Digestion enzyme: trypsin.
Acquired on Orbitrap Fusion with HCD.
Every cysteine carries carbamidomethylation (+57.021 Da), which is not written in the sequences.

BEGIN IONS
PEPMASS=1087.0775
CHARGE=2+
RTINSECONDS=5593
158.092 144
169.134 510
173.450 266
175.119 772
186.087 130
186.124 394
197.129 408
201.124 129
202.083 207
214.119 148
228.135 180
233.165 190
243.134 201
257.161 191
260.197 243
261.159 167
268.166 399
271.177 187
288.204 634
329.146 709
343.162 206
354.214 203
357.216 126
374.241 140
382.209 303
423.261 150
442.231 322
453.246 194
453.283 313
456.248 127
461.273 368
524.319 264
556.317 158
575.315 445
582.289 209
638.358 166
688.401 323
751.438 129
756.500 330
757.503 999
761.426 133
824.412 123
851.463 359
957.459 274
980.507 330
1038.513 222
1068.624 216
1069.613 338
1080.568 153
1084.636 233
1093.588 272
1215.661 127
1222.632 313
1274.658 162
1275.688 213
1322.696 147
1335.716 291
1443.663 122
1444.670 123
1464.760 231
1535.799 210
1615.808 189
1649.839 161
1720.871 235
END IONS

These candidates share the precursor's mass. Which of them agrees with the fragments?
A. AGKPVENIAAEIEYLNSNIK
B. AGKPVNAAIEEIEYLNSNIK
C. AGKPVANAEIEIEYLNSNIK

Answer: C
Matching b and y ions: 15 for A, 18 for B and 21 for C.

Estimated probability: 0.99
Fragment ions: 257.161 (b3), 260.197 (y2), 268.166 (internal PVA), 354.214 (b4), 357.216 (y3-17), 374.241 (y3), 382.209 (internal PVAN), 453.246 (internal PVANA), 453.283 (b5), 461.273 (y4), 524.319 (b6), 575.315 (y5), 582.289 (internal PVANAE), 638.358 (b7), 688.401 (y6), 851.463 (y7), 980.507 (y8), 1080.568 (b11), 1093.588 (y9), 1222.632 (y10), 1322.696 (b13), 1335.716 (y11), 1464.760 (y12), 1535.799 (y13), 1649.839 (y14), 1720.871 (y15)